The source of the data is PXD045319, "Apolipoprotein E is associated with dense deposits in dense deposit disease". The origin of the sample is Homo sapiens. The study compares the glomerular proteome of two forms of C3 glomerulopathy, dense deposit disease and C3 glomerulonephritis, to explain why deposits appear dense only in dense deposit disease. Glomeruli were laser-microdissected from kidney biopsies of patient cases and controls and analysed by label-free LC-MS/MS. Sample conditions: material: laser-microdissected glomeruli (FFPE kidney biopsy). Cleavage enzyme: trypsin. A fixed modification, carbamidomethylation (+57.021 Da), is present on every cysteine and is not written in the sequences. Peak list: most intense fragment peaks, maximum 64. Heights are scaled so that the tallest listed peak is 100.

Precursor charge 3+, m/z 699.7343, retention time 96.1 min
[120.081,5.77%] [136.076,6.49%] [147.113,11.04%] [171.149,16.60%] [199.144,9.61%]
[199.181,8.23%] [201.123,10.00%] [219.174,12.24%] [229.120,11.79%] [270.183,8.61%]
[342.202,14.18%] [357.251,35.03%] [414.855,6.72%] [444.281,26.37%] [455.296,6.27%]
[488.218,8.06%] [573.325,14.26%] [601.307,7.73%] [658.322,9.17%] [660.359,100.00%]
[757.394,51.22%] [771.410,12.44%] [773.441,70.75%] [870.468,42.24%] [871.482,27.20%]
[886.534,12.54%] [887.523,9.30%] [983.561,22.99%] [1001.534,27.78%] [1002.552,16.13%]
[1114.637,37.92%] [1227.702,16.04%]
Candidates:
1) VVECIK(fo)IILDLISESPIK	0.90
PTMs: formylation on K6; Molecular formula: C95H165N21O29S; Calculated monoisotopic mass: 2096.1803 Da; Precursor error: +0.4 ppm; Explained intensity: 76%; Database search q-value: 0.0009; Source protein: Heterogeneous nuclear ribonucleoprotein K (HNRNPK, P61978); Organism: Homo sapiens; Precursor neutral mass: 2096.181 Da; Stretches of unproven order: E3-C4, L9-D10, P16-I17
Assignments: 147.113 y1, 357.251 y3, 444.281 y4, 573.325 y5, 660.359 y6, 773.441 y7, 886.534 y8, 1114.637 y10, 199.144 b2, 488.218 b4, 601.307 b5, 757.394 b6, 870.468 b7, 983.561 b8, 171.149 a2, 201.123 IS internal, 229.120 VE internal, 270.183 IK(fo) internal, 342.202 ILD internal